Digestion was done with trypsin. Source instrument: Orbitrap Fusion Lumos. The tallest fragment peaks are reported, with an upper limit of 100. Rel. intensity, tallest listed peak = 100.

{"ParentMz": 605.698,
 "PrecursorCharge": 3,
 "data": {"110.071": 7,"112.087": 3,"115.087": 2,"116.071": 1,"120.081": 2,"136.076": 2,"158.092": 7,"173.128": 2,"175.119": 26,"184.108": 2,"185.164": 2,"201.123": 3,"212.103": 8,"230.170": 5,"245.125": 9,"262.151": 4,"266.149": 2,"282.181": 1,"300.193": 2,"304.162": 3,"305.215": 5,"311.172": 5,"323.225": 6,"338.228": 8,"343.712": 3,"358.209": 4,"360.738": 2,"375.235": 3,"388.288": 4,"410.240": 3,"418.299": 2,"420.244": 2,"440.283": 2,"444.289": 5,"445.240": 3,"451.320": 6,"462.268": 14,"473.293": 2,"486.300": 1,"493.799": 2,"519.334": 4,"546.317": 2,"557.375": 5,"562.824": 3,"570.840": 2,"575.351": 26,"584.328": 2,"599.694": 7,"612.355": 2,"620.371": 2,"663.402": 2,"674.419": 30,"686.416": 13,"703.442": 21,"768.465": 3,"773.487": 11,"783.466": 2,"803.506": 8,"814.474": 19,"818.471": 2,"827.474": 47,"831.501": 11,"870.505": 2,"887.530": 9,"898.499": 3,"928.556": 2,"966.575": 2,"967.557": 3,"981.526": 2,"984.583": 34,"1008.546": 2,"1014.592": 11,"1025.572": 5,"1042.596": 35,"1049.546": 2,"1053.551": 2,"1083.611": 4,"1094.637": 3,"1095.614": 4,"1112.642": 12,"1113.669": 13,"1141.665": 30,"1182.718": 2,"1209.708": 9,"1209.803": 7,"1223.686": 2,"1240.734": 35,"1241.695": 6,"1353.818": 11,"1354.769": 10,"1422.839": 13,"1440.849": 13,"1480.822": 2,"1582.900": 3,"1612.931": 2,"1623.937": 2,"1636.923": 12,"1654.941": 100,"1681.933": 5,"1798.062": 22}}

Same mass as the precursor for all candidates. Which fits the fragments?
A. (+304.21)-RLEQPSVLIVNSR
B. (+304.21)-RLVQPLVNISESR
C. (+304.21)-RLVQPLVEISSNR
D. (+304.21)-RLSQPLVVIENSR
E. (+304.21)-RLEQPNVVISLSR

Pick E, (+304.21)-RLEQPNVVISLSR. Matches among the b and y ions: 10 for A, 4 for B, 3 for C, 4 for D and 20 for E.

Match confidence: almost certain
Peak assignments: 175.119 is y1 | 262.151 is y2 | 375.235 is y3 | 462.268 is y4 | 575.351 is y5 | 674.419 is y6 | 773.487 is y7 | 887.530 is y8 | 984.583 is y9 | 1112.642 is y10 | 1241.695 is y11 | 1354.769 is y12 | 703.442 is b3 | 831.501 is b4 | 928.556 is b5 | 1042.596 is b6 | 1141.665 is b7 | 1240.734 is b8 | 1353.818 is b9 | 1440.849 is b10 | 158.092 is y1-17 | 245.125 is y2-17 | 358.209 is y3-17 | 445.240 is y4-17 | 870.505 is y8-17 | 966.575 is y9-18 | 967.557 is y9-17 | 1094.637 is y10-18 | 1095.614 is y10-17 | 557.375 is b2-17 | 686.416 is b3-17 | 343.712 is b3-17^2 | 814.474 is b4-17 | 1025.572 is b6-17 | 562.824 is b7-17^2 | 612.355 is b8-17^2 | 1422.839 is b10-18 | 768.465 is b11-18^2 | 1623.937 is b12-17 | 803.506 is a4 | 1113.669 is a7 | 599.694 is p-18^3 | 173.128 is int IS-28 | 184.108 is int PN-28 | 201.123 is int IS | 212.103 is int PN | 282.181 is int VIS-18 | 300.193 is int VIS | 311.172 is int PNV | 410.240 is int PNVV | 112.087 is R-17 immonium | 305.215 is tag ion